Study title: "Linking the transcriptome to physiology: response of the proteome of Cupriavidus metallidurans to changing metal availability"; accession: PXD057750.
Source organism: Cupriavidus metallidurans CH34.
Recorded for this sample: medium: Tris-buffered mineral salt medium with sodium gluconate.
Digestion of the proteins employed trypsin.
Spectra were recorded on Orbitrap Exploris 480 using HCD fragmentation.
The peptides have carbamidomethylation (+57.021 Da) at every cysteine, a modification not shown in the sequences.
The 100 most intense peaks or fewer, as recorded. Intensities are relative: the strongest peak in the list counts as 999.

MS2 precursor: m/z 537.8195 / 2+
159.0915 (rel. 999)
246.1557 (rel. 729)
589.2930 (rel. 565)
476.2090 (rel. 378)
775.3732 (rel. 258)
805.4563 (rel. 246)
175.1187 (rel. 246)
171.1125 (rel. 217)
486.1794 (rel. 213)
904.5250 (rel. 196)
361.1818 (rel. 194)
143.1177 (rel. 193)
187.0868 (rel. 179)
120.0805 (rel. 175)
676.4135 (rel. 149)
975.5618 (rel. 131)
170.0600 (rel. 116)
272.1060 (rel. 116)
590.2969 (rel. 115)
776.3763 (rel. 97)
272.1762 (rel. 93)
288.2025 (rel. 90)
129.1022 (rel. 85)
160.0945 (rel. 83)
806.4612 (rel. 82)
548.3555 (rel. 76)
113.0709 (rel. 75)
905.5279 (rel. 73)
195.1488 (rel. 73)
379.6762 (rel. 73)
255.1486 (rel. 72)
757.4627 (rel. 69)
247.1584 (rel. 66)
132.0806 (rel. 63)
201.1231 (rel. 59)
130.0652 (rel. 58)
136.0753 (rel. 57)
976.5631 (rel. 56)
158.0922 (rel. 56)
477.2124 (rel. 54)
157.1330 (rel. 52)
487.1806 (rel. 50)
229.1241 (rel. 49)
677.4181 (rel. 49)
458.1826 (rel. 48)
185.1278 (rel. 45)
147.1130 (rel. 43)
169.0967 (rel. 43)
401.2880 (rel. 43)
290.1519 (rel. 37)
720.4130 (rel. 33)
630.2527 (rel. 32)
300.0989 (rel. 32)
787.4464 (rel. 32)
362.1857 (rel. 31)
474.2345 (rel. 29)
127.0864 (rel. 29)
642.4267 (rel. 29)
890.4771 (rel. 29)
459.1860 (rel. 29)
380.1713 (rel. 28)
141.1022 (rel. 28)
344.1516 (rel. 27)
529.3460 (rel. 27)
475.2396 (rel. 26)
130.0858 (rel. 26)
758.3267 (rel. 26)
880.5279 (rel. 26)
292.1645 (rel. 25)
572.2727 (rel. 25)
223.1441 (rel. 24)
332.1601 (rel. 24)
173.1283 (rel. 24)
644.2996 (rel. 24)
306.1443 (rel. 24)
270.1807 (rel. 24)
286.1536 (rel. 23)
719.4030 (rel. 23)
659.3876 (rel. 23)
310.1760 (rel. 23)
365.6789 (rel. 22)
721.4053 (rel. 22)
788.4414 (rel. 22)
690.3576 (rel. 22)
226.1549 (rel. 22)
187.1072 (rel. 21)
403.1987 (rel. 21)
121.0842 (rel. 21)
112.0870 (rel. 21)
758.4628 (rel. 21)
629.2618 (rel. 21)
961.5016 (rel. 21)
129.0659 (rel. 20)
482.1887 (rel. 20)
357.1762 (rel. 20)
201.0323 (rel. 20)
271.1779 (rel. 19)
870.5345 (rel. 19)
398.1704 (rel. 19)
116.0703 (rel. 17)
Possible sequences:
* VAVEQFLLR | 99%
PTMs: none | Precursor error: +1.0 ppm | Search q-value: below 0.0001 | Order not fixed by the main ion series: none
Fragment ions:
175.1187 y(1)+ +R
288.2025 y(2)+ +L
401.2880 y(3)+ +L
548.3555 y(4)+ +F
676.4135 y(5)+ +Q
805.4563 y(6)+ +E
904.5250 y(7)+ +V
975.5618 y(8)+ +A
171.1125 b(2)+ +VA
270.1807 b(3)+ +V
158.0922 y(1)-NH3+
271.1779 y(2)-NH3+
659.3876 y(5)-NH3+
143.1177 a(2)+
357.1762 internal-VEQ
112.0870 imm(R-NH3)
120.0805 imm(F)
121.0842 imm(F) isotope
677.4181 y(5)+ isotope
806.4612 y(6)+ isotope
905.5279 y(7)+ isotope
976.5631 y(8)+ isotope